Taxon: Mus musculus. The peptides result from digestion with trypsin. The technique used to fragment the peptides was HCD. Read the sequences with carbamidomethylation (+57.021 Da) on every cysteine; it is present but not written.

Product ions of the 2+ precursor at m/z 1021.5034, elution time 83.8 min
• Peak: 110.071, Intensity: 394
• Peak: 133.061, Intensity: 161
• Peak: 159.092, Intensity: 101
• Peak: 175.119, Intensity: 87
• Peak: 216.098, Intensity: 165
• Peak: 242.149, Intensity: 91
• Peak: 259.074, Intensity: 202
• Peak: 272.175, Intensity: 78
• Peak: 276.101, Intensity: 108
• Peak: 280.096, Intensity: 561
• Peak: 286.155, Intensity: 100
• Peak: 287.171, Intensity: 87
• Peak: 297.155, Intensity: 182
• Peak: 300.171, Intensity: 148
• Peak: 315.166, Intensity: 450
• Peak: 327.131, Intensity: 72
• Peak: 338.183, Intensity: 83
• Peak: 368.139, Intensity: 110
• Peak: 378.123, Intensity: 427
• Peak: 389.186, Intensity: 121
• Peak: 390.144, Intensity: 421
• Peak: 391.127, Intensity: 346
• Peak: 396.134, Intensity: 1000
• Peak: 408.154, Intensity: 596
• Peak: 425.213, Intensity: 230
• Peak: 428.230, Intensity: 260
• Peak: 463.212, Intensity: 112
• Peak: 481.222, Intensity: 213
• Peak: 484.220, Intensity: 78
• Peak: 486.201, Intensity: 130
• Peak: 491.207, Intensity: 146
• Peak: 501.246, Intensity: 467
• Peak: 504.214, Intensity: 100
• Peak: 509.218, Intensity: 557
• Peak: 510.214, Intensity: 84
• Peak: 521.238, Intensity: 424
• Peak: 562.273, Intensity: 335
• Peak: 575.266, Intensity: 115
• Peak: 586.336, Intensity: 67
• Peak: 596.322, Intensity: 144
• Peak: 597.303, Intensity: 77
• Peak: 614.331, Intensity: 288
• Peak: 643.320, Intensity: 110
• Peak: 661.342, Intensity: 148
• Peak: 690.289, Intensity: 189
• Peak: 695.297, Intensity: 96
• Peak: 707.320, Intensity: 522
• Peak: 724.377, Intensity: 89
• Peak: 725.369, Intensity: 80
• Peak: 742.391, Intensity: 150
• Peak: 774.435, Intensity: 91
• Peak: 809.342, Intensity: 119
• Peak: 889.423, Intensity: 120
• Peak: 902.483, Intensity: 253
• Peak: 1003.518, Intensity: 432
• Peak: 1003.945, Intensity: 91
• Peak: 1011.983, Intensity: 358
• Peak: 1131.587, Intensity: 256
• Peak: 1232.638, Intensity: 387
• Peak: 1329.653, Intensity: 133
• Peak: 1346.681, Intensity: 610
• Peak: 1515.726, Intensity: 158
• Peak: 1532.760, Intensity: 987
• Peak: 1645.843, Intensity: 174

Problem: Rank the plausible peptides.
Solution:
#1 CVHIWNTQTGALVHSYR [99%]

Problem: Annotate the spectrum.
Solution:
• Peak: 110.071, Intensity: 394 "imm H"
• Peak: 133.061, Intensity: 161 "unknown"
• Peak: 159.092, Intensity: 101 "imm W"
• Peak: 175.119, Intensity: 87 "y1"
• Peak: 216.098, Intensity: 165 "unknown"
• Peak: 242.149, Intensity: 91 "internal GAL"
• Peak: 259.074, Intensity: 202 "unknown"
• Peak: 272.175, Intensity: 78 "unknown"
• Peak: 276.101, Intensity: 108 "unknown"
• Peak: 280.096, Intensity: 561 "unknown"
• Peak: 286.155, Intensity: 100 "unknown"
• Peak: 287.171, Intensity: 87 "unknown"
• Peak: 297.155, Intensity: 182 "unknown"
• Peak: 300.171, Intensity: 148 "unknown"
• Peak: 315.166, Intensity: 450 "unknown"
• Peak: 327.131, Intensity: 72 "unknown"
• Peak: 338.183, Intensity: 83 "y2"
• Peak: 368.139, Intensity: 110 "unknown"
• Peak: 378.123, Intensity: 427 "unknown"
• Peak: 389.186, Intensity: 121 "unknown"
• Peak: 390.144, Intensity: 421 "unknown"
• Peak: 391.127, Intensity: 346 "unknown"
• Peak: 396.134, Intensity: 1000 "unknown"
• Peak: 408.154, Intensity: 596 "unknown"
• Peak: 425.213, Intensity: 230 "y3"
• Peak: 428.230, Intensity: 260 "unknown"
• Peak: 463.212, Intensity: 112 "unknown"
• Peak: 481.222, Intensity: 213 "unknown"
• Peak: 484.220, Intensity: 78 "unknown"
• Peak: 486.201, Intensity: 130 "unknown"
• Peak: 491.207, Intensity: 146 "unknown"
• Peak: 501.246, Intensity: 467 "unknown"
• Peak: 504.214, Intensity: 100 "unknown"
• Peak: 509.218, Intensity: 557 "unknown"
• Peak: 510.214, Intensity: 84 "unknown"
• Peak: 521.238, Intensity: 424 "unknown"
• Peak: 562.273, Intensity: 335 "y4"
• Peak: 575.266, Intensity: 115 "unknown"
• Peak: 586.336, Intensity: 67 "unknown"
• Peak: 596.322, Intensity: 144 "unknown"
• Peak: 597.303, Intensity: 77 "unknown"
• Peak: 614.331, Intensity: 288 "unknown"
• Peak: 643.320, Intensity: 110 "unknown"
• Peak: 661.342, Intensity: 148 "y5"
• Peak: 690.289, Intensity: 189 "unknown"
• Peak: 695.297, Intensity: 96 "unknown"
• Peak: 707.320, Intensity: 522 "unknown"
• Peak: 724.377, Intensity: 89 "unknown"
• Peak: 725.369, Intensity: 80 "unknown"
• Peak: 742.391, Intensity: 150 "unknown"
• Peak: 774.435, Intensity: 91 "unknown"
• Peak: 809.342, Intensity: 119 "unknown"
• Peak: 889.423, Intensity: 120 "unknown"
• Peak: 902.483, Intensity: 253 "y8"
• Peak: 1003.518, Intensity: 432 "unknown"
• Peak: 1003.945, Intensity: 91 "unknown"
• Peak: 1011.983, Intensity: 358 "unknown"
• Peak: 1131.587, Intensity: 256 "y10"
• Peak: 1232.638, Intensity: 387 "y11"
• Peak: 1329.653, Intensity: 133 "y12-NH3"
• Peak: 1346.681, Intensity: 610 "y12"
• Peak: 1515.726, Intensity: 158 "y13-NH3"
• Peak: 1532.760, Intensity: 987 "y13"
• Peak: 1645.843, Intensity: 174 "y14"

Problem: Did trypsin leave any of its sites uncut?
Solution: Missed sites: 0.